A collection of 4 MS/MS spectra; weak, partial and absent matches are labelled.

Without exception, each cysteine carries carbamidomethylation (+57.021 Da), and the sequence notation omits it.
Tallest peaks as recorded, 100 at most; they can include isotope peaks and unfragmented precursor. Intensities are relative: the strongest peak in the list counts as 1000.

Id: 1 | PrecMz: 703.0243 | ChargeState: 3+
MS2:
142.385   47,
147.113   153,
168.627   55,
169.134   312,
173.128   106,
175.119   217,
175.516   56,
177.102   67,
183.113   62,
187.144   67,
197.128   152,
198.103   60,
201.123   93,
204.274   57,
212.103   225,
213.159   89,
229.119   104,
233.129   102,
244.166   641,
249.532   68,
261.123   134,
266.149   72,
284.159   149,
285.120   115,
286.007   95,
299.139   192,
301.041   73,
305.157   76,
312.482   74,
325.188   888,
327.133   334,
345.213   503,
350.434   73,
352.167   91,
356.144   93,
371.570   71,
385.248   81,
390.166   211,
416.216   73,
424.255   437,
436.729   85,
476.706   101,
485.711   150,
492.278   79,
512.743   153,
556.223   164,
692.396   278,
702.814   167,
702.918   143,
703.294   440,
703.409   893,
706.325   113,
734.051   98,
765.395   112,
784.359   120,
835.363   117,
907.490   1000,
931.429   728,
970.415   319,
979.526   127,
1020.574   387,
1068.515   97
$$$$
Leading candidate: FPEEEAPSTVLSQSLFTPK
Assignment confidence: 90%
Lower-ranked matches: none
Modifications: none
Monoisotopic mass: 2106.0521 Da
Precursor error: -0.5 ppm
Share of listed intensity explained: 30%
Cleavages seen: 7 of 18
Source protein: Dolichyl-diphosphooligosaccharide--protein glycosyltransferase subunit 2 (Rpn2, Q9DBG6)
Location: 505-523
Protein's organism: Mus musculus
Observed mass: 2106.051 Da
Residues whose order the peaks leave open: F1-V10, S12-Q13, S14-L15
Fragment assignments: y8 at 907.490, y2 at 244.166, y3 at 345.213, y9 at 1020.574, b9-H2O at 970.415, y6 at 692.396, internal-PEEEA at 556.223, y1 at 147.113, internal-PEE at 356.144, y4 at 492.278, internal-LSQS at 416.216

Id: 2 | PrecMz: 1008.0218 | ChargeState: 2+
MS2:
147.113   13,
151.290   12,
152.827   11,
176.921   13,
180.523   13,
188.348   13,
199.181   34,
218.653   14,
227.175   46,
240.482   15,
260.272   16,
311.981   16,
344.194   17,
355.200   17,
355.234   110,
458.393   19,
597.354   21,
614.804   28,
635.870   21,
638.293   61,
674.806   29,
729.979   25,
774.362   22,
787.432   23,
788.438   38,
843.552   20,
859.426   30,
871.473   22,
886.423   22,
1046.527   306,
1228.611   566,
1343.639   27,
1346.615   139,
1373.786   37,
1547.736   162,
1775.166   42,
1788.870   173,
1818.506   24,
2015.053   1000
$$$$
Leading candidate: ILAGLGFDPEMQNRPTQK
Assignment confidence: 90%
Lower-ranked matches: none
Modifications: none
Monoisotopic mass: 2014.0306 Da
Precursor error: -0.8 ppm
Share of listed intensity explained: 40%
Cleavages seen: 8 of 17
Source protein: ATP-binding cassette sub-family F member 1 (Abcf1, Q6P542)
Location: 426-443
Protein's organism: Mus musculus
Observed mass: 2014.029 Da
Residues whose order the peaks leave open: G6-F7, P9-M11, Q12-Q17
Fragment assignments: y10 at 1228.611, y16 at 1788.870, y13 at 1547.736, b4 at 355.234, b2 at 227.175, a2 at 199.181, y15 2+ at 859.426, y10 2+ at 614.804, y11 at 1343.639, b8 at 787.432, y13 2+ at 774.362, y16-NH3 2+ at 886.423, y7 at 871.473, y1 at 147.113

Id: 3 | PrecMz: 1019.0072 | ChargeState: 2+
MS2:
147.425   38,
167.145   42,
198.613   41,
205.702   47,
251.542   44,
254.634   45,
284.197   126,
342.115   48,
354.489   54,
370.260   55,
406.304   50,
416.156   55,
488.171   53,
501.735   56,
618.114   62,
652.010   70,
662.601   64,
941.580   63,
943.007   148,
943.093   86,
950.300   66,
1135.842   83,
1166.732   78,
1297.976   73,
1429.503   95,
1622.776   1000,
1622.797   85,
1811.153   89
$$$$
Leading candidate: ALVMPPNSQTDPTEPVGGAR
Assignment confidence: 60%
Lower-ranked matches: none of these 40%
Observed mass: 2036.000 Da
Fragment assignments: y16 at 1622.776, b3 at 284.197

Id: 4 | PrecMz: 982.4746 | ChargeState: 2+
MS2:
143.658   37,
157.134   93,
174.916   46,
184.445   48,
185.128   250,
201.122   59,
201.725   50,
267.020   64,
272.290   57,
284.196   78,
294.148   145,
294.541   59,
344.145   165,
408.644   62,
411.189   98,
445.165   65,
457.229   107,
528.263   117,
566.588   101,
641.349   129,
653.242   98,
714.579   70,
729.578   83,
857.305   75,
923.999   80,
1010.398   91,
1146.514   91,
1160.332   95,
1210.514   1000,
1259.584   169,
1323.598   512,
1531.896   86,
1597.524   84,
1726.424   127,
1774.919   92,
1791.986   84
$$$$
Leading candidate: ALVEDIISLEEVDEDM[Oxidation]K
Assignment confidence: 99%
Lower-ranked matches: none
Modifications: oxidation on M16
Monoisotopic mass: 1962.9344 Da
Precursor error: +0.1 ppm
Share of listed intensity explained: 63%
Cleavages seen: 8 of 16
Source protein: Ribosome-recycling factor, mitochondrial (Mrrf, Q9D6S7)
Location: 77-93
Protein's organism: Mus musculus
Observed mass: 1962.935 Da
Residues whose order the peaks leave open: A1-L2, E4-D5, S8-L9, E10-V12, D13-D15, M16-K17
Fragment assignments: y10 at 1210.514, y11 at 1323.598, b2 at 185.128, internal-VED at 344.145, y2 at 294.148, b6 at 641.349, b5 at 528.263, internal-LVED at 457.229, y5 at 653.242, a2 at 157.134, y10-CH4SO at 1146.514, y8 at 1010.398, b3 at 284.196, internal-IS at 201.122

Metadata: Source organism: Mus musculus. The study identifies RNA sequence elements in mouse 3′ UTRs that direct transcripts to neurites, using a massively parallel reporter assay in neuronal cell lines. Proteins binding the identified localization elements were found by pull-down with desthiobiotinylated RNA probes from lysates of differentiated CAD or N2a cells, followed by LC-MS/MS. The proteins underwent trypsin digestion. Instrument used: Q Exactive HF. Peaks come from MaxQuant's processed lists, in which most multiply charged fragments are given as 1+.